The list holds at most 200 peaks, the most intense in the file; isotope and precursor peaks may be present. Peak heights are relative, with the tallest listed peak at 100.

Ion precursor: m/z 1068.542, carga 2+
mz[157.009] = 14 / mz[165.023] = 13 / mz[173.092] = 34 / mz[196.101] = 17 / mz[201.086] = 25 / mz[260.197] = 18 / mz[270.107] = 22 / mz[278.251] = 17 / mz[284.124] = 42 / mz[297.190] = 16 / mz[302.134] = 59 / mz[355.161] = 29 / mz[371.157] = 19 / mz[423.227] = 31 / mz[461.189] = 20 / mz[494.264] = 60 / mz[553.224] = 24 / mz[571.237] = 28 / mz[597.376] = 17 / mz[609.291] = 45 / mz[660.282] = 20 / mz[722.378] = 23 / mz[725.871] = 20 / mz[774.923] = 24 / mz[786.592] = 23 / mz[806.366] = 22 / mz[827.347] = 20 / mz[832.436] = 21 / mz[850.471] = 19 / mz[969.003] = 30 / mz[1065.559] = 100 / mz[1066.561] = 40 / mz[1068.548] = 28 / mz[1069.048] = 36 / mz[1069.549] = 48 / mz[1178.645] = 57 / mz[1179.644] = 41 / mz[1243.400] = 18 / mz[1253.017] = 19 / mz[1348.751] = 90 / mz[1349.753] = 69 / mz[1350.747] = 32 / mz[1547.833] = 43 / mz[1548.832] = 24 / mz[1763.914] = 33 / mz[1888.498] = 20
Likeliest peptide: AETATDAQGLLSQKLDAM(diox)LK [good, 90%]
Mods: dioxidation on M18
Elemental formula: C89H154N24O34S
Calculated monoisotopic mass: 2135.0780 Da
Backbone bonds with an ion: 14 of 19
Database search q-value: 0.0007
Source protein: GldL (gldL, A5FIS9)
Residues: 86-105
Observed mass: 2135.069 Da
Order taken from the database: A1-E2, T5-D6, G9-L10, S12-Q13, L19-K20
Marked peaks:
173.092,a2
201.086,b2
260.197,y2
284.124,b3-H2O
302.134,b3
355.161,b4-H2O
423.227,y3
494.264,y4
571.237,b6-H2O
609.291,y5
660.282,b7
722.378,y6
827.347,b9-H2O
850.471,y7
1065.559,y9
1066.561,y9 iso1
1068.548,precursor 2+
1069.048,precursor 2+ iso1
1069.549,precursor 2+ iso2
1178.645,y10
1179.644,y10 iso1
1348.751,y12
1349.753,y12 iso1
1350.747,y12 iso2
1547.833,y14
1548.832,y14 iso1
1763.914,y16

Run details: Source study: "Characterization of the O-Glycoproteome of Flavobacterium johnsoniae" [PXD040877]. Organism: Flavobacterium johnsoniae UW101. The sample: strain: UW101; extract: SDS-PAGE gel bands, trypsin digest. Protein cleavage by trypsin. The instrument used was Orbitrap Fusion Lumos.